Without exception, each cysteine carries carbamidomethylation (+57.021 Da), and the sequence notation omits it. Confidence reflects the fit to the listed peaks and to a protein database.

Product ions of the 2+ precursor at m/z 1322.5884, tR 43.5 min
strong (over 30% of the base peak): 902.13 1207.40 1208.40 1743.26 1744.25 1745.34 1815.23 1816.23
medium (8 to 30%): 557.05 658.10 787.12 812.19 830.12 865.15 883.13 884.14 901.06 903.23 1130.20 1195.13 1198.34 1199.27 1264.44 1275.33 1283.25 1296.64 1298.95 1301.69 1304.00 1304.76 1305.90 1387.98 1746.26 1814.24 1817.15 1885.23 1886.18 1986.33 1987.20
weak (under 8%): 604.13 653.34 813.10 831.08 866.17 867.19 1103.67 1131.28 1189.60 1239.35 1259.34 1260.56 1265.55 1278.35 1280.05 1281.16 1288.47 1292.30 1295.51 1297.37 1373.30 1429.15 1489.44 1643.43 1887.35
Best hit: TEPSAATTAAPEEEEEVDETGVEPR
Probability: 0.99
Next best: nothing close
Elemental formula: C108H170N28O49
Calculated mass: 2643.1671 Da
Intensity explained: 30%
Backbone bonds with an ion: 8 of 24
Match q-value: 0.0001
Residues whose order the peaks leave open: T1-E2, P3-A9, P11-E14, E19-R25
Ions assigned: 787.12 is y7, 902.13 is y8 +D, 1130.20 is y10 +EV, 1259.34 is y11 +E, 1207.40 is y23^2+, 830.12 is b9, 901.06 is b10 +A, 1643.43 is b16, 1198.34 is y23-18^2+, 812.19 is b9-18, 883.13 is b10-18, 1239.35 is b13-17, 557.05 is b6 or y5, 658.10 is b7 or y6, 813.10 is b9-18 13C, 831.08 is b9 13C, 884.14 is b10-18 13C, 903.23 is y8 13C, 1131.28 is y10 13C

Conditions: The sample was digested using trypsin. Frag. method: CID. MS2 resolution: low (0.5 m/z tolerance).